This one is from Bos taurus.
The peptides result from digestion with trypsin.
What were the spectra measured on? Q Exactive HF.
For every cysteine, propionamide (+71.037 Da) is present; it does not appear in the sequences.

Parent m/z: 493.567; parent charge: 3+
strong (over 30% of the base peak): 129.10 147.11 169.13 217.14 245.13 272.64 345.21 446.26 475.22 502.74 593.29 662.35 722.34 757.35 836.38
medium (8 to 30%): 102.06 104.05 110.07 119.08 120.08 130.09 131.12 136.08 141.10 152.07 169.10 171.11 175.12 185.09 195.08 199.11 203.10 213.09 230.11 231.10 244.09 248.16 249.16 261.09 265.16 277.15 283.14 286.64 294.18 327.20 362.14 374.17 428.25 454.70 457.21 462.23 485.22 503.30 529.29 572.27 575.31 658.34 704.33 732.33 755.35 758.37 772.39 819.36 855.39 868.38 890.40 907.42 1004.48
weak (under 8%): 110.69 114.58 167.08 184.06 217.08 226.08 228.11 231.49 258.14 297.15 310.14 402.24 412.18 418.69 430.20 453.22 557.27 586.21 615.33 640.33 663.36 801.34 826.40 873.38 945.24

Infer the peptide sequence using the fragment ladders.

Precursor neutral mass is 1477.679 Da (m/z 493.567, charge state 3+).

With water plus a proton (19.018) as the starting point, the y ladder from the C-terminus reads:
y1 147.11: +128.09 = K
y2 248.16: +101.05 = T
y3 345.21: +97.05 = P
y4 446.26: +101.05 = T
y5 593.29: +147.03 = M(+15.99)
y6 722.34: +129.05 = E
y7 836.38: +114.04 = N
y8 907.42: +71.04 = A
y9 1004.48: +97.06 = P
From the final y ion to the full peptide (MH+): 474.21 = a gap of unknown composition

b ions in order from the N-terminus, measured from a proton (1.007):
b2 245.13: +244.12 = a gap that fits F + P, or L/I + M (order open)
b3 374.17: +129.04 = E
b4 475.22: +101.05 = T
b5 572.27: +97.05 = P
b7 757.35: +185.08 = a gap that fits A + N, or G + Q (order open)

Putting the steps together: {244.12}ETPANEM[+15.9949]TPTK. This is not a full sequence.

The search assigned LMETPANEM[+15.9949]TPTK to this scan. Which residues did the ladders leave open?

- LM: calculated 244.125, observed 244.12
Total: 1477.679 Da calculated, 1477.679 Da from the precursor.

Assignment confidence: 99%
Assignments: 102.06 [E immonium] | 104.05 [M immonium] | 129.10 [y1-H2O] | 130.09 [y1-NH3] | 141.10 [internal PA-CO] | 147.11 [y1] | 169.10 [internal PA] | 171.11 [internal TP-CO] | 199.11 [internal TP] | 203.10 [internal ET-CO] | 213.09 [internal ET-H2O] | 217.14 [a2] | 226.08 [internal NE-H2O] | 231.10 [internal ET] | 244.09 [internal NE] | 245.13 [b2] | 248.16 [y2] | 261.09 [internal ME] | 283.14 [internal PAN] | 297.15 [y5 2+] | 327.20 [y3-H2O] | 345.21 [y3] | 362.14 [internal MET] | 374.17 [b3] | 412.18 [internal PANE] | 418.69 [y7 2+] | 428.25 [y4-H2O] | 446.26 [y4] | 457.21 [b4-H2O] | 475.22 [b4] | 502.74 [y9 2+] | 572.27 [b5] | 593.29 [y5] | 658.34 [y6-CH4SO] | 704.33 [y6-H2O] | 722.34 [y6] | 757.35 [b7] | 772.39 [y7-CH4SO] | 819.36 [y7-NH3] | 836.38 [y7] | 868.38 [b8-H2O] | 890.40 [y8-NH3] | 907.42 [y8] | 1004.48 [y9]